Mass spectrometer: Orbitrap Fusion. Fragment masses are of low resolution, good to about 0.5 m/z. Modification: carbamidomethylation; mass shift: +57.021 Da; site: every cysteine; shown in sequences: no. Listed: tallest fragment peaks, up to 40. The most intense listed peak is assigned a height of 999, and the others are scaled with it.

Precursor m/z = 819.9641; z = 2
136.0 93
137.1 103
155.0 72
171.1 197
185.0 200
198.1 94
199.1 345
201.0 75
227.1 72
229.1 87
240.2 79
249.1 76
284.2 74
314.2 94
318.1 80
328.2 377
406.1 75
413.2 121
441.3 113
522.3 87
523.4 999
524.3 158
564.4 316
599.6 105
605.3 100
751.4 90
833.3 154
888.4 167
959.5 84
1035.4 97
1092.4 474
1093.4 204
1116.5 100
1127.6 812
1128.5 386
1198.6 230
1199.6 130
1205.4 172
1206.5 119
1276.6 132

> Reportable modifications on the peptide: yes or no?
Yes, the peptide is modified: a heavy SILAC label on R15.

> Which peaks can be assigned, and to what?
171.1 a2
185.0 y1
199.1 b2
328.2 b3
413.2 a4
441.3 b4
523.4 y4
524.3 y4 isotope
564.4 y10 2+
599.6 y11 2+
751.4 y6 or b8
888.4 y7 or b9
959.5 y8
1116.5 b11
1127.6 y10
1128.5 y10 isotope
1198.6 y11
1199.6 y11 isotope

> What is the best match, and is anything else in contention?
VVEIAPAAHLDPQLR(+10)
Probability correct: 0.99